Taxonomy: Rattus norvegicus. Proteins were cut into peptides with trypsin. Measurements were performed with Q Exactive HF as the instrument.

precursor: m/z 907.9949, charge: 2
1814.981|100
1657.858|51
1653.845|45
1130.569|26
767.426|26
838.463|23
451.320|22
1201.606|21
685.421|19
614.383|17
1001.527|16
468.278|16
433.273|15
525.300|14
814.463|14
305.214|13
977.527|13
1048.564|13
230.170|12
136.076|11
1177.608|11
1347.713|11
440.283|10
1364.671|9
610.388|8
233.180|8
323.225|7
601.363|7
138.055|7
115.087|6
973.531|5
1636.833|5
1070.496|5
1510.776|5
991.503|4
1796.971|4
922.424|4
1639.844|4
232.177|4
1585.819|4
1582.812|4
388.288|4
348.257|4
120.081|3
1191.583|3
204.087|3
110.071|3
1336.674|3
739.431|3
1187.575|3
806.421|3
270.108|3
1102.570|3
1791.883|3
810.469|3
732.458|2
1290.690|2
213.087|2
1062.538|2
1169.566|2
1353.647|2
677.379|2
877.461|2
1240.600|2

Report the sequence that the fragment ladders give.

In neutral form, the 2+ precursor at m/z 907.9949 has a mass of 1813.975 Da.

y ladder from the C-terminus, baseline water + proton = 19.018:
y1 451.320: +432.302 = K(+304.21)
y2 614.383: +163.063 = Y
y3 685.421: +71.038 = A
y4 814.463: +129.042 = E
y5 977.527: +163.064 = Y
y6 1048.564: +71.037 = A
y7 1177.608: +129.044 = E
y8 1290.690: +113.082 = L/I
y9 1347.713: +57.023 = G
Spacing between the final y ion and MH+: 467.27 = Y with the terminal +304.21

b series | from N-terminus | start H+ (1.007):
b1 468.278: +467.271 = Y with the terminal +304.21
b2 525.300: +57.022 = G
b4 767.426: +242.126 = perhaps E + L/I (order unknown)
b5 838.463: +71.037 = A
b6 1001.527: +163.064 = Y
b7 1130.569: +129.042 = E
b8 1201.606: +71.037 = A
b9 1364.671: +163.065 = Y
Gap from the last b ion to MH+ - H2O: 432.30 = K(+304.21)

Match: [TMTpro]-YGIEAYEAYK[TMTpro], calculated mass 1813.975 Da. The mass differences alone cannot distinguish L from I.

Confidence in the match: almost certain, 99%
Peaks accounted for: 1814.98 p, 1130.57 b7, 767.43 b4, 838.46 b5, 451.32 y1, 1201.61 b8, 685.42 y3, 614.38 y2, 1001.53 b6, 468.28 b1, 525.30 b2, 814.46 y4, 305.21 whole tag, 977.53 y5, 1048.56 y6, 136.08 immonium Y, 1177.61 y7, 1347.71 y9, 440.28 a1, 1364.67 b9, 610.39 a3, 973.53 a6, 1336.67 a9, 739.43 a4, 1102.57 a7, 810.47 a5, 1290.69 y8